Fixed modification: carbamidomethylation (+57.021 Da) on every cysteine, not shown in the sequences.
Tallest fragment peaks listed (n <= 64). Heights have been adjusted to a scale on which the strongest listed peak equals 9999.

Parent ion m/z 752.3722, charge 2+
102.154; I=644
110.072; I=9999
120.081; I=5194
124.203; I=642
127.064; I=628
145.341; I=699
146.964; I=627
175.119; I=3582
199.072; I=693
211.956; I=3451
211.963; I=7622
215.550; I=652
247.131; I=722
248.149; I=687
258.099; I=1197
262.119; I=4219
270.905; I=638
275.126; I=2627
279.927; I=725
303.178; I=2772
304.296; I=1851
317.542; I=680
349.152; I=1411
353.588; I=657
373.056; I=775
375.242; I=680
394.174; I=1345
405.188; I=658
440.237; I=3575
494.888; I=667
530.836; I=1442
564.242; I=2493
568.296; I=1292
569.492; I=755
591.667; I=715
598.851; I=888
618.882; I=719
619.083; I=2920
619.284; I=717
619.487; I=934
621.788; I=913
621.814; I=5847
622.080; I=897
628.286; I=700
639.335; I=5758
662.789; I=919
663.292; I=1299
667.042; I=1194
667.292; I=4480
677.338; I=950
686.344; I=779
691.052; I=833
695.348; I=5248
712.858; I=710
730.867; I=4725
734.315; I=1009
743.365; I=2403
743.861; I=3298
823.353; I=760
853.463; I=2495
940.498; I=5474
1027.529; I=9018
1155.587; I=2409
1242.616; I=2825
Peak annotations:
* 110.072 = imm(H)
* 1027.529 = y9
* 621.814 = y11^2
* 639.335 = y5
* 940.498 = y8
* 695.348 = y12^2
* 120.081 = imm(F)
* 262.119 = b2
* 175.119 = y1
* 440.237 = y3
* 743.861 = precursor-NH3^2
* 1242.616 = y11
* 303.178 = y2
* 853.463 = y7
* 564.242 = b5
* 1155.587 = y10
* 743.365 = precursor-H2O^2
* 349.152 = b3
* 568.296 = y4
* 734.315 = b7-H2O
* 686.344 = y12-H2O^2
Putative peptide: (carb)-AFSQSSTLAQHQR
Posterior probability: 99%
Runners-up: n/a
Elemental formula: C62H98N22O22 | Precursor error: +4.8 ppm | Intensity explained: 59% | Bond coverage: 11 of 12 | Organism: Homo sapiens | Neutral mass: 1502.730 Da

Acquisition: The biological source of the sample is Homo sapiens. Experimental condition: strain: U2OS; material: cells; method: Q Exactive HF; fraction: F5. Proteolytic enzyme: trypsin. Fragmentation: HCD.